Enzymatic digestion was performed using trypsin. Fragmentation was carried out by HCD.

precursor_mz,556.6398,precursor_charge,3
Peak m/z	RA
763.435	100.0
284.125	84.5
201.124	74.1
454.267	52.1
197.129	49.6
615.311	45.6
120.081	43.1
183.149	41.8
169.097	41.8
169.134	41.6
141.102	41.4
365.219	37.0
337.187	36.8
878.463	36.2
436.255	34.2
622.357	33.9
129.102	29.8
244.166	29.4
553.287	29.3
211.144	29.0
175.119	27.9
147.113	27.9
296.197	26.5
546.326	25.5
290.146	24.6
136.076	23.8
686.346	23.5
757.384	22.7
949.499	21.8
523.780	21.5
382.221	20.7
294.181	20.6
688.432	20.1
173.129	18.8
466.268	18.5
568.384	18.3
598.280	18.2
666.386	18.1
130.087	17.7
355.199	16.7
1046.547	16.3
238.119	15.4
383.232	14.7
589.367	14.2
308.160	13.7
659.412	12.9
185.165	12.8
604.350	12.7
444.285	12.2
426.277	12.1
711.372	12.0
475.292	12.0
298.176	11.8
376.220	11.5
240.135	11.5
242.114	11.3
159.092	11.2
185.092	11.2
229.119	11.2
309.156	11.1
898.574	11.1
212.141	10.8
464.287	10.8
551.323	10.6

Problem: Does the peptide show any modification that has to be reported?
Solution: No, none to report.

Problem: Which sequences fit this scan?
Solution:
1) PVVSAPAPADPLSTAFK - secure

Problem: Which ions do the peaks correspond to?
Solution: y7 763.435 | PAD internal 284.125 | LS internal 201.124 | b5 454.267 | b2 197.129 | Imm-F 120.081 | PL-CO internal 183.149 | AP internal 169.097 | a2 169.134 | AP-CO internal 141.102 | y3 365.219 | APAP internal 337.187 | y8 878.463 | b5-H2O 436.255 | b7 622.357 | y1-H2O 129.102 | PL internal 211.144 | y1 147.113 | b3 296.197 | y9 949.499 | y10++ 523.780 | y7++ 382.221 | y2 294.181 | LS-CO internal 173.129 | y4 466.268 | y6 666.386 | y1-NH3 130.087 | VSAP internal 355.199 | y10 1046.547 | b4 383.232 | b7-H2O 604.350 | PLS internal 298.176 | APA internal 240.135 | b6 551.323

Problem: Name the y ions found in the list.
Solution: y1, y2, y3, y4, y6, y7, y8, y9 and y10.

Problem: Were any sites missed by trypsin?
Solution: Zero.